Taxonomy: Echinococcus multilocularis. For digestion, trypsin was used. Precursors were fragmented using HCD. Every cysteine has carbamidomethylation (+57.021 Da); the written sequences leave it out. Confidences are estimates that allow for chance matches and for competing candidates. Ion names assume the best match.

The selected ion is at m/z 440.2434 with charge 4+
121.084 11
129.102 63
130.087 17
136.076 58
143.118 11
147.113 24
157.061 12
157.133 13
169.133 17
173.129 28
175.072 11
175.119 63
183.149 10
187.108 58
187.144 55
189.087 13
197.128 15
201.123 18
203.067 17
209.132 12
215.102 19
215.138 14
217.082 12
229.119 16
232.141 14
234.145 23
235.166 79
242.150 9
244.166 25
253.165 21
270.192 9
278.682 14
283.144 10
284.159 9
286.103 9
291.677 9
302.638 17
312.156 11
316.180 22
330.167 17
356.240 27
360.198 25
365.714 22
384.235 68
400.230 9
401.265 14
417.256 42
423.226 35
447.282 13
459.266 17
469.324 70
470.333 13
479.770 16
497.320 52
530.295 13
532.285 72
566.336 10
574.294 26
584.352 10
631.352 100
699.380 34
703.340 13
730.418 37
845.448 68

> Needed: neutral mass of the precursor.
By the relation M = (m/z − 1.00728) × 4, M is 1756.944 Da.

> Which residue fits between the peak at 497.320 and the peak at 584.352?
The gap amounts to 87.032; the matching residue is serine (S) at residue mass 87.032.

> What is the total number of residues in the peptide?
16 residues in total.

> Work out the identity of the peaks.
internal-IS-28: 173.13
internal-SD-28: 175.07
y1: 175.12
internal-DV-28: 187.11
internal-TL-28: 187.14
internal-DT-28: 189.09
internal-TL-18: 197.13
internal-IS: 201.12
internal-SD: 203.07
y3^2+: 209.13
internal-DV: 215.10
internal-TL: 215.14
internal-DT: 217.08
internal-LD: 229.12
b2-17: 253.17
b2: 270.19
internal-DTL-18: 312.16
y5^2+: 316.18
internal-DTL: 330.17
a4: 356.24
y6^2+: 365.71
b4: 384.24
y3-17: 400.23
y3: 417.26
y7^2+: 423.23
a5: 469.32
y8^2+: 479.77
b5: 497.32
y9^2+: 530.30
y4: 532.29
b6-18: 566.34
b6: 584.35
y5: 631.35
b7: 699.38
y6: 730.42
y7: 845.45

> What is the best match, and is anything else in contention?
1) LRGGISDTLDVVDNKR - 99%
Likely also present: FKLQVEDVQGR/3 at m/z 440.24, with y2 232.14, y3 360.20, y4 459.27, y5 574.29, y6 703.34